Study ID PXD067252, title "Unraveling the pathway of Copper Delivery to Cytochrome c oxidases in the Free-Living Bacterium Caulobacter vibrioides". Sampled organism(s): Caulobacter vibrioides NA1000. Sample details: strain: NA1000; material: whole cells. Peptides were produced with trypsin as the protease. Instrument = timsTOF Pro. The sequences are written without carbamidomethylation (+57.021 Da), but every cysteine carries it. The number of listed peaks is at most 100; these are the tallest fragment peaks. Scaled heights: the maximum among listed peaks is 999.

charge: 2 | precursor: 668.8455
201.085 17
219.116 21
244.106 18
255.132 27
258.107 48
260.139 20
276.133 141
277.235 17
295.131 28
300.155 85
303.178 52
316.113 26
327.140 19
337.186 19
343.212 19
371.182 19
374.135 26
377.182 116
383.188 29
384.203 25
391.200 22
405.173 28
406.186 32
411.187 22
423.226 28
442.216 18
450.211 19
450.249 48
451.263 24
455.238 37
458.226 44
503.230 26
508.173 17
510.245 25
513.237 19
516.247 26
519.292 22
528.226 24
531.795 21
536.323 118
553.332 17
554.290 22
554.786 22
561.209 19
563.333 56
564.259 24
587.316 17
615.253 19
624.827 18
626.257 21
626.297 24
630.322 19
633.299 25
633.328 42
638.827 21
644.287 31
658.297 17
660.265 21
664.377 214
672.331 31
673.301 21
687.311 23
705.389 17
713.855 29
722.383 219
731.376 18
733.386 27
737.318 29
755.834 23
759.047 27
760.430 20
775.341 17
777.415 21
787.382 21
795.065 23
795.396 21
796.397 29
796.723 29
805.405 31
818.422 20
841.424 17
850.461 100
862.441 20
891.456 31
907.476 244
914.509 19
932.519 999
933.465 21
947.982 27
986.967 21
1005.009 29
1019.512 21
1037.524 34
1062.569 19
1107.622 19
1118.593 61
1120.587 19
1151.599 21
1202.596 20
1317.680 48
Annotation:
ion	m/z
y4	536.32
y6 +GE	722.38
y8 +PL	932.52
y10 +GE	1118.59
y11 2+ +F	633.33
b2 +AF	219.12
b3 +G	276.13
b4 +E	405.17
b7 +PLG	672.33
y4-NH3	519.29
y8-H2O	914.51
y11-NH3 2+	624.83
a4	377.18
Leading candidate: AFGEPLGEFLTR (prob. 0.99)
PTMs: none; Precursor mass error: -4.4 ppm; Matched intensity: 41%; Cleavages seen: 7 of 11; Protein: AmpG protein (CCNA_00136, A0A0H3C4J9); Residues: 315-326; Neutral mass: 1335.676 Da; Stretches of unproven order: P5-L6, F9-R12
Likely also present: LDAEGWTLFGAR (2+, m/z 668.34): b3 300.16, y3 303.18, y4 450.25, y5 563.33, y6 664.38, y7 850.46, y8 907.48